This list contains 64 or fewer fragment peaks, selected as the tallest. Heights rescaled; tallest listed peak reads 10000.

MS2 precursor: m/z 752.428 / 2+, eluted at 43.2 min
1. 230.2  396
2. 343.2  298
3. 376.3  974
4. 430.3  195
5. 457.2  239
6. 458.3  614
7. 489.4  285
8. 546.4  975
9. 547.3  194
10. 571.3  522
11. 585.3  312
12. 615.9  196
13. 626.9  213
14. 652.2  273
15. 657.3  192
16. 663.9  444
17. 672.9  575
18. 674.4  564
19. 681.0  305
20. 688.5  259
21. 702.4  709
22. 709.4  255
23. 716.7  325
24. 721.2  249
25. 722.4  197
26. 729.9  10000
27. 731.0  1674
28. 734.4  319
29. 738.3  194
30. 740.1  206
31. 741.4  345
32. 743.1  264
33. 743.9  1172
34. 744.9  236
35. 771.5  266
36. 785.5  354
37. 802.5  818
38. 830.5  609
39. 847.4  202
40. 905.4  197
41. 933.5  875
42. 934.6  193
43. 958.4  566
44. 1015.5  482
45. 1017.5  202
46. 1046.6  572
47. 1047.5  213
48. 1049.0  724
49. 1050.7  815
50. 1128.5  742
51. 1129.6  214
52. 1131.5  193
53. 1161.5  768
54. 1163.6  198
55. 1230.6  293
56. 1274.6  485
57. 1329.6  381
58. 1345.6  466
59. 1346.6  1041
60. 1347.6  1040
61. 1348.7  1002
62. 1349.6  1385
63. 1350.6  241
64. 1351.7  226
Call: [TMT6plex]-C[Nethylmaleimide]LMQQGIK[TMT6plex], 99%
Modifications: a TMT 6/10/11-plex tag on the N-terminus, N-ethylmaleimide on C1 and a TMT 6/10/11-plex tag on K8
Elemental formula: C60[13C]8H116N14[15N]2O17S2
Calculated mass: 1502.8355 Da
Bonds covered: 7 of 7
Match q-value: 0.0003
Source protein: Fermitin family homolog 3 (Fermt3, Q8K1B8)
Location: 235-242
Species: Mus musculus
Observed mass: 1502.841 Da
Order not fixed by the main ion series: none
Interpreted peaks:
| m/z | ion |
|---|---|
| 376.3 | y1 |
| 430.3 | a1 |
| 458.3 | b1 |
| 489.4 | y2 |
| 546.4 | y3 |
| 547.3 | y3+i |
| 571.3 | b2 |
| 702.4 | b3 |
| 785.5 | y5-NH3 |
| 802.5 | y5 |
| 830.5 | b4 |
| 933.5 | y6 |
| 934.6 | y6+i |
| 958.4 | b5 |
| 1015.5 | b6 |
| 1046.6 | y7 |
| 1047.5 | y7+i |
| 1128.5 | b7 |
| 1129.6 | b7+i |

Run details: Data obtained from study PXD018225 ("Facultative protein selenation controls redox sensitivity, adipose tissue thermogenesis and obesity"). Sample organism: Mus musculus. Protein cleavage by trypsin. Setup: LTQ Orbitrap Velos, CID. Fragment tolerance: 0.5 m/z.